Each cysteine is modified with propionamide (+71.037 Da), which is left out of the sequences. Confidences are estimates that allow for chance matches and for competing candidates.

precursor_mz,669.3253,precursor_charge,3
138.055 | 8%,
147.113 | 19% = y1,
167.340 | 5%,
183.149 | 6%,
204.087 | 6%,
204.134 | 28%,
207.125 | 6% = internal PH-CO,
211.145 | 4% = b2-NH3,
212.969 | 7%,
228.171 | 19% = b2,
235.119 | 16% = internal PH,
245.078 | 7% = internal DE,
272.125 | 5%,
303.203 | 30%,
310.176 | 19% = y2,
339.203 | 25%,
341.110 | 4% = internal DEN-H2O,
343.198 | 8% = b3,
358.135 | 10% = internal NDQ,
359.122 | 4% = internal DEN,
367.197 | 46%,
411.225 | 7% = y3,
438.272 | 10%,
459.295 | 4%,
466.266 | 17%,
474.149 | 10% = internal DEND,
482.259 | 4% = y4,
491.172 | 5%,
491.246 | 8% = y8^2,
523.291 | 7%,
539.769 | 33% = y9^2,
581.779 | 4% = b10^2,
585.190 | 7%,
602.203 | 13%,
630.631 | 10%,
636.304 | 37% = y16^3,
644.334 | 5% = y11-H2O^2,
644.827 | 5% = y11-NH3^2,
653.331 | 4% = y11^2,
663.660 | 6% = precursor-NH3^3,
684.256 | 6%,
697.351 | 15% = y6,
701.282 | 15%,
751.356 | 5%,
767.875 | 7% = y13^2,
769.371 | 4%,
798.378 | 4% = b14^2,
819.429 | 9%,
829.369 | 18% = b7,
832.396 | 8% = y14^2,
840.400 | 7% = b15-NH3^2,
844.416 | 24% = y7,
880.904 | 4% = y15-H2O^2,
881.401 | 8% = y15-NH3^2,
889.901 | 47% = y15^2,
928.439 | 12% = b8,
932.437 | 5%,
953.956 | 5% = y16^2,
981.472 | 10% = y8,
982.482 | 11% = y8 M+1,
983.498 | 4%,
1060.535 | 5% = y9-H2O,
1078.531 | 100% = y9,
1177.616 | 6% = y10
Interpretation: VKDENDQVPHFSQATYK (0.99)
Modified residues: none; Error: -0.0 ppm; Explained intensity: 65%; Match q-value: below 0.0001; Protein: Cadherin-16 (CDH16, Q5E9G7); Observed mass: 2004.954 Da; Stretches of unproven order: N5-D6, S12-Q13

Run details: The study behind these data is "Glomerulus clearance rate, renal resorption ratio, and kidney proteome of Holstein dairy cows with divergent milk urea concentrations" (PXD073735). organism=Bos taurus. The peptides come from proteins digested with trypsin. Spectrometer: Q Exactive HF.